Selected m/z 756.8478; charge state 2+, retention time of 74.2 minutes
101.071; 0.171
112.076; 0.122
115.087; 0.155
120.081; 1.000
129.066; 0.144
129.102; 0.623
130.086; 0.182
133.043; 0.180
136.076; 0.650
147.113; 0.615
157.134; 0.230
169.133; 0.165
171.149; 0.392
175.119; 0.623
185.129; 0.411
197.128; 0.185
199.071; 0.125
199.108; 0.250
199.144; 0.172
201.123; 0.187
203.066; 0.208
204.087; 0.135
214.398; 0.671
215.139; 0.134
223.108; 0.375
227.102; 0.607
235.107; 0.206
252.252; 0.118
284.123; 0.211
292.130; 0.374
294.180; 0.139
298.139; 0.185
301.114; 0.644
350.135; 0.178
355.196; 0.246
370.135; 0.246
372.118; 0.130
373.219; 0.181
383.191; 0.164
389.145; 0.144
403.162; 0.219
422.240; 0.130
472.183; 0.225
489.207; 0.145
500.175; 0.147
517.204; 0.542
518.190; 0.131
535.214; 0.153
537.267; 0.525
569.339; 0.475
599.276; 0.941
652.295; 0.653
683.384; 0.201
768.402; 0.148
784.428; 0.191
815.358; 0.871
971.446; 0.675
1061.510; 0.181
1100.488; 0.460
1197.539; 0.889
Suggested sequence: DSLPEGVYN(+0.98)DQFK (prob. 0.99)
Mods: deamidation on N9; Molecular formula: C67H97N15O25; Calculated mass: 1511.6780 Da; Explained intensity: 47%; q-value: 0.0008; Stretches of unproven order: D1-S2, G6-V7
Identified fragments: 101.071 is immonium Q | 120.081 is immonium F | 129.102 is y(1)-H2O | 130.086 is y(1)-NH3 | 136.076 is immonium Y | 147.113 is y(1) | 199.108 is int(PE-CO) | 201.123 is int(SL) | 203.066 is b(2) | 227.102 is int(PE) | 284.123 is int(PEG) | 294.180 is y(2) | 298.139 is b(3)-H2O | 383.191 is int(PEGV) | 422.240 is y(3) | 537.267 is y(4) | 652.295 is y(5) | 815.358 is y(6) | 971.446 is y(8) | 1100.488 is y(9) | 1197.539 is y(10)

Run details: Peptides were produced with trypsin as the protease. MS used: Q Exactive HF.